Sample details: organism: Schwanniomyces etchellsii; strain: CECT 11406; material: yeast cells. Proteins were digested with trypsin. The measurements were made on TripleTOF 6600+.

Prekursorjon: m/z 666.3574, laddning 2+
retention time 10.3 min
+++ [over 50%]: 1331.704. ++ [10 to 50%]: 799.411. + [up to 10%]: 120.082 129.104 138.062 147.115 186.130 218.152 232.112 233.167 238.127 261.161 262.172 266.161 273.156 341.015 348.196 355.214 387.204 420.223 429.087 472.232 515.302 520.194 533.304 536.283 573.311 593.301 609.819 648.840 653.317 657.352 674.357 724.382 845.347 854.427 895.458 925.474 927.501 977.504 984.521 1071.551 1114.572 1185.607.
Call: LFSGKPEFAHAK [99%]
Calculated mass: 1330.7034 Da
Intensity explained: 86%
Backbone bonds with an ion: 9 of 11
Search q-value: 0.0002
Order not fixed by the main ion series: P6-E7, F8-A9
Fragment annotation: y1 at 147.115, y2 at 218.152, y3 at 355.214, y5 at 573.311, y7 at 799.411, y8 at 927.501, y9 at 984.521, y10 at 1071.551, y10(2+) at 536.283, y11(2+) at 609.819, b2 at 261.161, b3 at 348.196, b5 at 533.304, b9 at 977.504, b10 at 1114.572, b11 at 1185.607, b11(2+) at 593.301, y1-H2O at 129.104, b4-H2O at 387.204, b5-H2O at 515.302, a2 at 233.167, precursor-H2O(2+) at 657.352, precursor at 1331.704, internal SGK at 273.156, internal FSGK at 420.223, imm F at 120.082